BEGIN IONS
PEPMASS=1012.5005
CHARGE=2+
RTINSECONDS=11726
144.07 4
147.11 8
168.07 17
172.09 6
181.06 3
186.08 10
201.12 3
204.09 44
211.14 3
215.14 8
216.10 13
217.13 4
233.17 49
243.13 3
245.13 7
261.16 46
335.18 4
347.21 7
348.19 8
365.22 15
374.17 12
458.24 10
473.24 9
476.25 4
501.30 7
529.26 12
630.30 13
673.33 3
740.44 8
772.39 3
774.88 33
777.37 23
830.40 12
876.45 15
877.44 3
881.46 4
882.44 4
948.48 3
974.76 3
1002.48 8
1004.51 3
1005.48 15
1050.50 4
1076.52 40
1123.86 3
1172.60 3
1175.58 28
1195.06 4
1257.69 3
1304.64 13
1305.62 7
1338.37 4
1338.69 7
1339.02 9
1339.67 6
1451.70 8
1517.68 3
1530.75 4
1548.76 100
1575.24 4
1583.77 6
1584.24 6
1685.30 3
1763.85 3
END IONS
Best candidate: FLSQPFQ[Deamidated]VAEVFTGHMGK
ID confidence: high
Chemical formula: C94H138N22O26S | Calculated monoisotopic mass: 2022.9873 Da | Precursor mass error: -0.4 ppm | Matched intensity: 69% | Bonds covered: 14 of 17 | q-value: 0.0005 | Taxon: Mus musculus | Neutral mass: 2022.986 Da | Residues whose order the peaks leave open: F1-L2, G14-H15, M16-G17
Fragment matches:
147.11 y1
201.12 int LS
216.10 int SQ
217.13 int PF-CO
233.17 a2
245.13 int PF
261.16 b2
335.18 y3
348.19 b3
374.17 int PFQ[Deamidated]
458.24 b4-H2O
473.24 int PFQ[Deamidated]V
476.25 b4
529.26 y5
630.30 y6
774.88 y14^2
777.37 y7
830.40 y15-NH3^2
876.45 y8
948.48 b8
1002.48 b9-NH3
1005.48 y9
1076.52 y10
1175.58 y11
1304.64 y12
1451.70 y13
1530.75 y14-H2O
1548.76 y14
1763.85 y16

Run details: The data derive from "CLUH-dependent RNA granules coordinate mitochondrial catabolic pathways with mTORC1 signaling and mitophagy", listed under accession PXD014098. Sample from Mus musculus. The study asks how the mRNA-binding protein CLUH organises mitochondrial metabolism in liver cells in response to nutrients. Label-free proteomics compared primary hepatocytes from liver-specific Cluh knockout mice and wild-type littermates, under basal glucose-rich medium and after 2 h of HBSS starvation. Sample details: material: primary hepatocytes; genotype: liver-specific Cluh knockout. Peptides were generated by digestion with trypsin. The instrument in this experiment was Q Exactive; ions were fragmented by HCD.